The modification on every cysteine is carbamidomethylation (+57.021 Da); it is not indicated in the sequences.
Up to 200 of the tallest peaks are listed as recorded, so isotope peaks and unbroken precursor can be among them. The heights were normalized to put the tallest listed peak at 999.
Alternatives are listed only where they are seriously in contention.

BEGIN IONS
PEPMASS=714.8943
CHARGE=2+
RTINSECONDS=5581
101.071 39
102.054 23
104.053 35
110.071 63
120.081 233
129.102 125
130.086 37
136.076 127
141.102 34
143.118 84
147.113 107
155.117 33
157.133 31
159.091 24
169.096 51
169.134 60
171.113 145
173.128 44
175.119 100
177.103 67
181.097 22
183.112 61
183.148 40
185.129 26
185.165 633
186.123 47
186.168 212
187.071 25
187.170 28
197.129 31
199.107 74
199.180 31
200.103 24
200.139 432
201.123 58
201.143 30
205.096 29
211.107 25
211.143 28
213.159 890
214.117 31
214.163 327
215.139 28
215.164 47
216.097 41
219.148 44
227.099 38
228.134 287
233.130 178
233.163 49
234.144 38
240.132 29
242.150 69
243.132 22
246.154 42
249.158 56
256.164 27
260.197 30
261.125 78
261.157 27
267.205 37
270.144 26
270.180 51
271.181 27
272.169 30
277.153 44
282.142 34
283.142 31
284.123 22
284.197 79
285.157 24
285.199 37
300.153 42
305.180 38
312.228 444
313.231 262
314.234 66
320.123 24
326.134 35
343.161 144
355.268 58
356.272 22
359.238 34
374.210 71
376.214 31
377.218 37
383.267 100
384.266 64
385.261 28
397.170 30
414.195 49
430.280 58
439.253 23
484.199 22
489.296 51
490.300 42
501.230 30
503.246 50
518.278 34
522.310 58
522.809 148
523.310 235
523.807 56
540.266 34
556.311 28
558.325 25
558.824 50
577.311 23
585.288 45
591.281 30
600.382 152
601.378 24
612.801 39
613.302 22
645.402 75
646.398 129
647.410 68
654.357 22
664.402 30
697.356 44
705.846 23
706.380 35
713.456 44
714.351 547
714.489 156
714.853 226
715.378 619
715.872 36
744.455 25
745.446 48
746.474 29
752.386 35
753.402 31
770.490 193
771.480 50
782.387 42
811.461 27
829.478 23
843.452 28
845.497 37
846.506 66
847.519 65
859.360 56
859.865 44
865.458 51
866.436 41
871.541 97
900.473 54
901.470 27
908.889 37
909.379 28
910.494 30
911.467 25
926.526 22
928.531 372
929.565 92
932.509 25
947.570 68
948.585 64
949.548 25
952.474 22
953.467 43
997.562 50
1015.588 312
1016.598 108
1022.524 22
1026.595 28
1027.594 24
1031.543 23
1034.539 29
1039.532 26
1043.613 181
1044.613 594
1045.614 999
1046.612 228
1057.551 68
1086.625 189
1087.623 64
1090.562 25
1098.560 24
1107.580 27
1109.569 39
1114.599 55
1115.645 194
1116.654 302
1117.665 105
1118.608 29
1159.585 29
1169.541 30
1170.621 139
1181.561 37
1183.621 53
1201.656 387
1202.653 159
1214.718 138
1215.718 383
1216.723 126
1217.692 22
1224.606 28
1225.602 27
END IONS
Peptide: NLDASGTGLGLAIAR
P(correct): 99%
Could also be: none found
Elemental formula: C60H105N19O21 | Mass error: +0.6 ppm | Cleavages seen: 11 of 14 | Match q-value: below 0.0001 | Observed mass: 1427.774 Da | Stretches of unproven order: N1-L2, G8-L9, G10-L11
Assignments:
| m/z | ion |
|---|---|
| 175.12 | y1 +R |
| 246.15 | y2 +A |
| 359.24 | y3 +I |
| 430.28 | y4 +A |
| 600.38 | y6 +GL |
| 770.49 | y8 +GL |
| 871.54 | y9 +T |
| 1015.59 | y11 +SG |
| 1086.63 | y12 +A |
| 1201.66 | y13 +D |
| 228.13 | b2 +NL |
| 343.16 | b3 +D |
| 414.20 | b4 +A |
| 501.23 | b5 +S |
| 1183.62 | b13 |
| 997.56 | y11-H2O |
| 211.11 | b2-NH3 |
| 326.13 | b3-NH3 |
| 397.17 | b4-NH3 |
| 484.20 | b5-NH3 |
| 200.14 | a2 |
| 706.38 | precursor-NH3(2+) |
| 216.10 | internal ASG |
| 242.15 | internal GLA |
| 256.16 | internal AIA |
| 284.20 | internal LGL |
| 300.15 | internal LDA |
| 201.14 | a2 isotope |
| 1016.60 | y11 isotope |
| 1087.62 | y12 isotope |
| 1202.65 | y13 isotope |
Probable co-eluting peptide: VIVAPTTVGVLAASK (2+, m/z 713.44): y1 147.11, b2 213.16, y2 234.14, y3 305.18, b3 312.23, b4 383.27, y11 1043.61

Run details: The enzyme used for digestion was trypsin. Instrument: Orbitrap Exploris 480; fragmentation: HCD.